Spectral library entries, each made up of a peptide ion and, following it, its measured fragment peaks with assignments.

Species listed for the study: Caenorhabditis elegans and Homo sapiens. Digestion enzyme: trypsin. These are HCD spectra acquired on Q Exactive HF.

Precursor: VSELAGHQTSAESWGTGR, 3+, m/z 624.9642
129.066	36	?
129.102	38	?
130.049	11	?
130.086	27	?
136.075	100	?
147.112	32	?
157.134	12	?
159.091	70	imm(W)
159.112	26	a2
167.550	11	?
169.097	15	b2-H2O
173.129	16	?
175.119	48	y1
185.092	12	?
187.107	43	b2
195.087	15	?
197.127	11	?
199.070	11	?
199.107	12	?
201.123	18	?
212.101	12	?
217.081	19	?
223.366	11	?
226.118	14	?
235.143	17	?
240.097	12	?
242.148	12	internal-LAG
244.093	14	?
248.160	12	?
250.117	21	?
258.108	48	?
265.118	20	?
298.140	25	b3-H2O
303.639	25	?
378.223	19	?
390.210	56	y4
391.200	27	?
431.258	19	?
461.184	12	?
477.288	17	?
488.760	15	?
532.270	27	?
576.287	32	y5
600.264	20	?
647.290	16	?
663.320	34	y6
664.313	14	?
671.306	23	?
772.354	17	?
776.346	36	?
788.384	16	?
792.358	19	y7
863.401	15	y8
877.386	61	?
886.389	22	?
887.404	13	y17²⁺
888.413	13	?
907.490	16	?
950.437	22	y9
990.465	15	?
992.493	11	?
1051.478	30	y10
1136.506	16	?
1179.547	19	y11
How sure: confident, 99%